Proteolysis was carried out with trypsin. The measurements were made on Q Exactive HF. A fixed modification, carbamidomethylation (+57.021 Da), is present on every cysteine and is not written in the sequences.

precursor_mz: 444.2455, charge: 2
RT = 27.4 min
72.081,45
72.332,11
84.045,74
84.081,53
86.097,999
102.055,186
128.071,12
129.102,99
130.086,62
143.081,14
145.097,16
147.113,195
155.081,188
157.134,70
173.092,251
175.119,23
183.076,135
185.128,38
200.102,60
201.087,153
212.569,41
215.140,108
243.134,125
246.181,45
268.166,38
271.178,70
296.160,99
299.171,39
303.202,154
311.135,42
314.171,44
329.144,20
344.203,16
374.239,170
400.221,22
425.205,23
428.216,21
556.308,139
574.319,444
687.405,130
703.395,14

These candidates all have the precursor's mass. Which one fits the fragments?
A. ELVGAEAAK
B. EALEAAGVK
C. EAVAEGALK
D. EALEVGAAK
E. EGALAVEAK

B, EALEAAGVK.

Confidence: 99%
Ion assignments:
72.081  V immonium
84.045  E-H2O immonium
84.081  K-NH3 immonium
86.097  L/I immonium
102.055  a1
129.102  y1-H2O
130.086  y1-NH3
143.081  int. AA
147.113  y1
157.134  int. AL-CO
173.092  a2
183.076  b2-H2O
185.128  int. AL
200.102  int. AAG
201.087  b2
215.140  int. LE-CO
243.134  int. LE
246.181  y2
296.160  b3-H2O
299.171  int. AAGV
303.202  y3
314.171  b3
329.144  int. EAAG
344.203  y7^2+
374.239  y4
425.205  b4-H2O
556.308  y6-H2O
574.319  y6
687.405  y7